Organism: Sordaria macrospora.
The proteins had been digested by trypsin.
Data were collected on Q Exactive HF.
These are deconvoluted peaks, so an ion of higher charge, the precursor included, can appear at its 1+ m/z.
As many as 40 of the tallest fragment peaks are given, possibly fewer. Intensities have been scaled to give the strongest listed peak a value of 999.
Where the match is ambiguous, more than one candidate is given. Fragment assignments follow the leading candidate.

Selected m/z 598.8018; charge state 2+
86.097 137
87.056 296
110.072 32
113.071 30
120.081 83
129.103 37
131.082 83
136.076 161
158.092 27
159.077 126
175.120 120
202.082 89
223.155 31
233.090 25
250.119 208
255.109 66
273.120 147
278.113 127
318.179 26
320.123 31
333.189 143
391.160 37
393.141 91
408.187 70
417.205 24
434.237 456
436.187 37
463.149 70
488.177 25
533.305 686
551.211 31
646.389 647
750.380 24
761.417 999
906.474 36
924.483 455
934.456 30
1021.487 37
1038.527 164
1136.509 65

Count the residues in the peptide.
Residues: 11.

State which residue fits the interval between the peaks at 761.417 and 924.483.
Subtraction gives 163.066, which matches the residue mass of tyrosine (Y) (163.063).

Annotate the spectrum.
ion	m/z
y1	175.12
y3	333.19
y4	434.24
y5	533.31
y6	646.39
y7	761.42
y8	924.48
y9	1038.53
b2	159.08
b3	273.12
b4	436.19
b5	551.21
y1-17	158.09
y8-18	906.47
b3-18	255.11
a2	131.08
a4	408.19
int(SN)	202.08
int(NY-28)	250.12
int(NY)	278.11
int(NYD)	393.14
L/I immonium	86.10
N immonium	87.06
Y immonium	136.08

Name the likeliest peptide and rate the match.
ASNYDIVTGTR
Estimated confidence: very high

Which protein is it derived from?
Dolichol-phosphate mannosyltransferase subunit 1 (SMACR_08577, A0A8S8ZQR8), residues 121 to 131.

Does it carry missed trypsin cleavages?
None were missed.